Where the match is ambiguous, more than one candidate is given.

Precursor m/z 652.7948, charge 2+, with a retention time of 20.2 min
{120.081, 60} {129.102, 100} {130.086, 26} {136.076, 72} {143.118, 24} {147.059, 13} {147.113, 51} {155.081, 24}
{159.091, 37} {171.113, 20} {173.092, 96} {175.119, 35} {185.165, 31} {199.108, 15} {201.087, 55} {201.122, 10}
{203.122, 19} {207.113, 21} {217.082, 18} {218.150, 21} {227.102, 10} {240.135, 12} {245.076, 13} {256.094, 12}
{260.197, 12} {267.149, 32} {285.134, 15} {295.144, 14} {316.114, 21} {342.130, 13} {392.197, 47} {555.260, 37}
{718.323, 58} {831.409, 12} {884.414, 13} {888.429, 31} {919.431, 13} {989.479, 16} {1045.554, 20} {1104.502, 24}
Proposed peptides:
  AEDTGIYYC[+71.0371]AK [good]
Error: -0.3 ppm
Explained intensity: 64%
Bond coverage: 9 of 10
Observed mass: 1303.575 Da
Order not shown by the fragments: A1-E2
Peak labels:
- 129.102: y1-H2O+
- 130.086: y1-NH3+
- 136.076: imm Y
- 143.118: internal-GI-CO
- 147.113: y1+
- 171.113: internal-GI
- 173.092: a2+
- 201.087: b2+
- 201.122: y2-NH3+
- 217.082: internal-DT
- 218.150: y2+
- 245.076: internal-ED
- 316.114: b3+
- 392.197: y3+
- 555.260: y4+
- 718.323: y5+
- 831.409: y6+
- 888.429: y7+
- 989.479: y8+
- 1104.502: y9+

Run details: Digestion was done with trypsin. These are HCD spectra acquired on Q Exactive HF.